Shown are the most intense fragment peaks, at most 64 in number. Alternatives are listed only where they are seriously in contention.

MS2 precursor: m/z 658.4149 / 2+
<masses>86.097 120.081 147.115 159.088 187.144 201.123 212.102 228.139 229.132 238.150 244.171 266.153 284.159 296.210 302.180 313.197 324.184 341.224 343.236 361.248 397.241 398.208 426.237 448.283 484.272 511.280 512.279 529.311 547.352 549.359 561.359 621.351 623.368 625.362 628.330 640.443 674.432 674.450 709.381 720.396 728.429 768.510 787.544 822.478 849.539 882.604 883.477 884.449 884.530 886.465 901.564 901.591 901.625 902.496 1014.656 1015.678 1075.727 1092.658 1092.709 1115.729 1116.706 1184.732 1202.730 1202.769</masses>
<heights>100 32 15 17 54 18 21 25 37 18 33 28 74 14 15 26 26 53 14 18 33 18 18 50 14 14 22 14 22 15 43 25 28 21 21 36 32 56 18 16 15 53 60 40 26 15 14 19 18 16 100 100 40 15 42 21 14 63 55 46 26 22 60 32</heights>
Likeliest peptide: ISTINILLSTLK
Probability correct: 0.99
Chemical formula: C60H110N14O18; Calculated monoisotopic mass: 1314.8123 Da; Share of listed intensity explained: 39%; Backbone bonds with an ion: 10 of 11; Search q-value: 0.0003; Precursor neutral mass: 1314.815 Da; Residues whose order the peaks leave open: T10-L11
Assigned peaks: 86.097 = imm. L/I; 147.115 = y1; 201.123 = b2; 284.159 = b3-18; 343.236 = y3-18; 361.248 = y3; 397.241 = b4-18; 448.283 = y4; 511.280 = b5-18; 512.279 = b5-17; 549.359 = y10-18^2; 561.359 = y5; 625.362 = b6-17; 674.450 = y6; 787.544 = y7; 884.530 = y8-17; 901.564 = y8; 1014.656 = y9; 1184.732 = y11-18; 1202.730 = y11

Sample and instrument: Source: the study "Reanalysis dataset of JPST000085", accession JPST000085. The sample was sourced from Homo sapiens. Sample details: strain: 585A1 induced pluripotent stem cell line; material: cells. Proteins were digested with trypsin. MS/MS acquired on TripleTOF 5600.